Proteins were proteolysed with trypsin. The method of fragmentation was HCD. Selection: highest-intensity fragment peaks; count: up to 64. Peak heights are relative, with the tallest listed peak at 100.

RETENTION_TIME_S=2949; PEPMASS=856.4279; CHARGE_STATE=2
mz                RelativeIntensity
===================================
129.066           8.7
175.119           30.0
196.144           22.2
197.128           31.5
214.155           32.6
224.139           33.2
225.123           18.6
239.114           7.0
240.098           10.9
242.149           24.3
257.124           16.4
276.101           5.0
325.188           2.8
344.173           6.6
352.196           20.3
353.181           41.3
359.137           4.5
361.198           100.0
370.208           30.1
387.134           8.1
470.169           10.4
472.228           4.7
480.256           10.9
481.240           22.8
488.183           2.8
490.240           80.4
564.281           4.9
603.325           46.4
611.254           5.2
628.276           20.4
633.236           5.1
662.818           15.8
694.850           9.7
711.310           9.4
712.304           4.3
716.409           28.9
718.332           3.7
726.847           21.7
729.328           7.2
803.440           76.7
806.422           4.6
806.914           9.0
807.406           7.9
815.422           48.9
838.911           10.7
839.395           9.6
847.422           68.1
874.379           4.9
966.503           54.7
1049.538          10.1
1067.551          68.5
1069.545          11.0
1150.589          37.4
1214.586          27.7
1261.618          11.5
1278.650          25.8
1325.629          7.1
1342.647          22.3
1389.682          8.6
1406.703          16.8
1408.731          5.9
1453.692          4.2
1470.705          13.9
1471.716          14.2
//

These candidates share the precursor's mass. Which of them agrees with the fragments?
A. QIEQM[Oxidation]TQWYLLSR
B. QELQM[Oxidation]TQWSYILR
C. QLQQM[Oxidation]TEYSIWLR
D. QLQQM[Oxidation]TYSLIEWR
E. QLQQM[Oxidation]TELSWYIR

It is D, QLQQM[Oxidation]TYSLIEWR. Count of matched b and y ions: 3 for A, 1 for B, 8 for C, 13 for D and 8 for E.

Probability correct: 0.99
Fragment annotation:
175.119,y1
214.155,a2
224.139,b2-18
225.123,b2-17
242.149,b2
257.124,internal QQ
276.101,internal QM[Oxidation]
344.173,y2-17
352.196,b3-18
353.181,b3-17
361.198,y2
370.208,b3
472.228,y3-18
480.256,b4-18
481.240,b4-17
490.240,y3
603.325,y4
628.276,b5-17
662.818,y10-18^2
716.409,y5
726.847,y11-18^2
729.328,b6-17
803.440,y6
847.422,parent-18^2
966.503,y7
1049.538,y8-18
1067.551,y8
1150.589,y9-64
1214.586,y9
1278.650,y10-64
1325.629,y10-17
1342.647,y10
1406.703,y11-64
1470.705,y11
1471.716,y11 M+1